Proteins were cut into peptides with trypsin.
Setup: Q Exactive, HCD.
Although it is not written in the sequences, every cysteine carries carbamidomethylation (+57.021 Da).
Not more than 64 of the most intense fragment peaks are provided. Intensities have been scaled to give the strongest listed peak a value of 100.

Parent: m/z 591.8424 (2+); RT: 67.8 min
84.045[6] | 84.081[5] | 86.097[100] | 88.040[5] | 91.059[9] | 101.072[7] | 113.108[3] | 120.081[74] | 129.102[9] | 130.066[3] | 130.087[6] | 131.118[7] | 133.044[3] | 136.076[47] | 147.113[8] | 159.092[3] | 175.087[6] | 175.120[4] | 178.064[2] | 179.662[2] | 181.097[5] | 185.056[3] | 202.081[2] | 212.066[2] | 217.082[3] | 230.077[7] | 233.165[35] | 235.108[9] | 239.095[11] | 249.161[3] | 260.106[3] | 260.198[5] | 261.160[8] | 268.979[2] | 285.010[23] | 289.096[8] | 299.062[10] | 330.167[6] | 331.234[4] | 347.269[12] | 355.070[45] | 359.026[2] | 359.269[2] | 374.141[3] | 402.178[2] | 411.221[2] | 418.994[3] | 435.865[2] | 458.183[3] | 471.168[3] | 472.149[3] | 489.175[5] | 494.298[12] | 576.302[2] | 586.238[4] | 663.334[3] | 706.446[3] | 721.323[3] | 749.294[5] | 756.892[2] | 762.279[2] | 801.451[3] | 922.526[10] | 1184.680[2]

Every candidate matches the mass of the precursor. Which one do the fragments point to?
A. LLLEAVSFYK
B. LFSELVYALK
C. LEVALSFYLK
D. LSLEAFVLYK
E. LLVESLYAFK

Answer: B
Matched b and y ions per candidate: 1 for A, 7 for B, 2 for C, 1 for D and 1 for E.

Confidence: secure
What each peak is: {"86.097": "imm. L/I", "120.081": "imm. F", "136.076": "imm. Y", "233.165": "a2", "494.298": "y4", "922.526": "y8", "235.108": "int FS", "129.102": "y1-H2O", "147.113": "y1", "261.160": "b2", "330.167": "int SEL", "84.045": "imm. E-H2O", "130.087": "y1-NH3", "84.081": "imm. K-NH3", "260.198": "y2", "331.234": "y3", "706.446": "y6", "217.082": "int SE"}